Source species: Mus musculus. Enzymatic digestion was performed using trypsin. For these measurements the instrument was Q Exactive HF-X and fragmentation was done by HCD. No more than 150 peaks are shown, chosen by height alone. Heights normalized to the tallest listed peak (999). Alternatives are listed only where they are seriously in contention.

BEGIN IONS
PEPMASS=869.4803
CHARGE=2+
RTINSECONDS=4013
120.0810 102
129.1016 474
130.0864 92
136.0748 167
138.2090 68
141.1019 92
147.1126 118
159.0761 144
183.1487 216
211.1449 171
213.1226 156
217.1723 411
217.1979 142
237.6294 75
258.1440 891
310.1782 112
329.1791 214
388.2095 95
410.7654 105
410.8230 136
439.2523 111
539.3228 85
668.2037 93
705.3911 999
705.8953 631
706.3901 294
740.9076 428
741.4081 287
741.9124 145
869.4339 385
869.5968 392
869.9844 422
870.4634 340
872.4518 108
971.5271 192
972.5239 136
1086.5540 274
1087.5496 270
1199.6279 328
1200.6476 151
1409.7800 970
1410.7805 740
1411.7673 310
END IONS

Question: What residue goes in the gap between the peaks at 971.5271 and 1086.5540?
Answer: Difference 115.0269, in line with aspartate (D) (residue mass 115.0269).

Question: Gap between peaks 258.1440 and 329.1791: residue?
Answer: Taking the difference yields 71.0351, in agreement with alanine (A), residue mass 71.0371.

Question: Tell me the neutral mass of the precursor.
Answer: (m/z − 1.00728) × 2 = 1736.946 Da.

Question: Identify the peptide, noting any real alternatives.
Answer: TGVAPIIDVVRSGYYK (0.99)

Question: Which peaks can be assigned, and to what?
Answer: y1+ +K = 147.11 | y2+ +Y = 310.18 | y7+ = 872.45 | y8+ +V = 971.53 | y9+ +D = 1086.55 | y10+ +I = 1199.63 | y12+ +PI = 1409.78 | y12++ = 705.39 | y13++ +A = 740.91 | b2+ +TG = 159.08 | b3+ +V = 258.14 | b4+ +A = 329.18 | b6+ +PI = 539.32 | y1-H2O+ = 129.10 | y1-NH3+ = 130.09 | PI-CO internal = 183.15 | PI internal = 211.14 | PIID internal = 439.25 | Imm-Y = 136.07 | y12++ iso1 = 705.90 | y13++ iso1 = 741.41 | y13++ iso2 = 741.91 | y8+ iso1 = 972.52 | y9+ iso1 = 1087.55 | y12+ iso1 = 1410.78

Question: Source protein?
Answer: Large ribosomal subunit protein uL15 (Rpl27a, P14115), residues 95 to 110.

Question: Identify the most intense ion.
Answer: m/z 705.3911 is identified as y12++, representing the last 12 residues (PIIDVVRSGYYK), charge 2+.

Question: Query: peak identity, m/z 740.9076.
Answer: The ion y13++ gives the peak at m/z 740.9076; it corresponds to the last 13 residues (APIIDVVRSGYYK), charge 2+.